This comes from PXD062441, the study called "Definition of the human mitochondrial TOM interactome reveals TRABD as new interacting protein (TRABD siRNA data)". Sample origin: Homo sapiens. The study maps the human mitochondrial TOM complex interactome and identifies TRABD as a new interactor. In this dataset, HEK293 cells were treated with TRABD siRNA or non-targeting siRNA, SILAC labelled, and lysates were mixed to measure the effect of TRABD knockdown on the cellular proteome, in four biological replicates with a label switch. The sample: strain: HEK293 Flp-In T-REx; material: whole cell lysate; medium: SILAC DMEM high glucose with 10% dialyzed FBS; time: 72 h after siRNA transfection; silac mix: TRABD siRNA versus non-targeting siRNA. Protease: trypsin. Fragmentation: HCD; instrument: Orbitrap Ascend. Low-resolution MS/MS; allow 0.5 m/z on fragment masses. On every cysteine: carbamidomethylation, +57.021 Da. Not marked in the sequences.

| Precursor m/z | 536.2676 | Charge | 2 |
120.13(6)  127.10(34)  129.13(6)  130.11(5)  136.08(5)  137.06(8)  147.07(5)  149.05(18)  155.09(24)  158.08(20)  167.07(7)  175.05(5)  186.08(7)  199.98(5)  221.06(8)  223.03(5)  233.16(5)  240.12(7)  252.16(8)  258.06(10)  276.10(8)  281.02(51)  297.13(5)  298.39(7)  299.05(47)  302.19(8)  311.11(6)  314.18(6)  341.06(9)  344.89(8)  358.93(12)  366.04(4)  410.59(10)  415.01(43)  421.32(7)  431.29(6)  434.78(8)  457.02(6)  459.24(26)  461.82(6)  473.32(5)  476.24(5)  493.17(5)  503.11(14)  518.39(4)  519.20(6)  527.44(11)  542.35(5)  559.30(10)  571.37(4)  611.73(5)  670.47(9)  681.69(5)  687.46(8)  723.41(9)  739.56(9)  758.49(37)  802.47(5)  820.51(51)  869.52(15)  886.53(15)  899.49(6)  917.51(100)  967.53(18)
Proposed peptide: NAQAQQEFK(+8.01)
Posterior probability: 99%
Modified residues: a heavy SILAC label on K9 | Chemical formula: C39[13C]6H70N12[15N]2O16 | Monoisotopic mass: 1070.5236 Da | Error: -2.8 ppm | Bonds covered: 7 of 8 | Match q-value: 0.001 | From protein: DnaJ homolog subfamily C member 7 (DNAJC7, Q99615) | Neutral mass: 1070.521 Da
Peaks accounted for: immonium F (120.13), y(1) (155.09), a(2) (158.08), b(2) (186.08), b(3)-17 (297.13), y(2) (302.19), b(3) (314.18), y(3) (431.29), y(7)-18^2 (434.78), precursor-18^2 (527.44), y(4)-17 (542.35), y(4) (559.30), y(5)-17 (670.47), y(5) (687.46), y(6) (758.49), y(7)-17 (869.52), y(7) (886.53), b(8)-18 (899.49), b(8) (917.51)